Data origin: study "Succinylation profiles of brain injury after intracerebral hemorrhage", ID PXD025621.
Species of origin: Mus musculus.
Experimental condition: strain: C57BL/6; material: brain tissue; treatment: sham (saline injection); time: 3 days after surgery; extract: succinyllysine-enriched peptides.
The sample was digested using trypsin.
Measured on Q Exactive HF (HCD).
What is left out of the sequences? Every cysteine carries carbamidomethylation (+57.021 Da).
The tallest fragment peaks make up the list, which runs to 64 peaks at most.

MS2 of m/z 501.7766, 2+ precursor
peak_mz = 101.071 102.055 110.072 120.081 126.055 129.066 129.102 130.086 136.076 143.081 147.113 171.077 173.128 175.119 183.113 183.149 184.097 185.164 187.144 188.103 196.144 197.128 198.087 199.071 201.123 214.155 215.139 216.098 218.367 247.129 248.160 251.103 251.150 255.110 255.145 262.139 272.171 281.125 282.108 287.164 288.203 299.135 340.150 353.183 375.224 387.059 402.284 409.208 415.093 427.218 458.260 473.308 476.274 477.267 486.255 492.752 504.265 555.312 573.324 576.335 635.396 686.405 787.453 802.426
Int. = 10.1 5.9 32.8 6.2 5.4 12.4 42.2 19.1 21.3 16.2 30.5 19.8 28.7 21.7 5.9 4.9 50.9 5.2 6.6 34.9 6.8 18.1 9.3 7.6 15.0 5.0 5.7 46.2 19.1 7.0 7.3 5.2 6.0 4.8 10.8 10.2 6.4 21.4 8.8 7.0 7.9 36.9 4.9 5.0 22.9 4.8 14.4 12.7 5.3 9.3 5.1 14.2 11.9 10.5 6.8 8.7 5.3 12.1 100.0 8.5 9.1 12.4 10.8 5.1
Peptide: NTTIPTK(+100.02)K, high
PTMs: succinylation on K7
Elemental formula: C43H75N11O16
Monoisotopic mass: 1001.5393 Da
Matched intensity: 45%
Bond coverage: 6 of 7
Protein match: Stress-70 protein, mitochondrial (Hspa9, P38647)
Position in protein: 461-468
Protein's organism: Mus musculus
Residues the ladder does not order: N1-T2
Peak annotations: 129.102 is y_1-H2O, 130.086 is y_1-NH3, 147.113 is y_1, 188.103 is a_2, 198.087 is b_2-H2O, 199.071 is b_2-NH3, 216.098 is b_2, 287.164 is y_4 2+, 299.135 is b_3-H2O, 375.224 is y_2, 409.208 is internal-PTK(+100.02)-H2O, 427.218 is internal-PTK(+100.02), 458.260 is y_3-H2O, 476.274 is y_3, 555.312 is y_4-H2O, 573.324 is y_4, 686.405 is y_5, 787.453 is y_6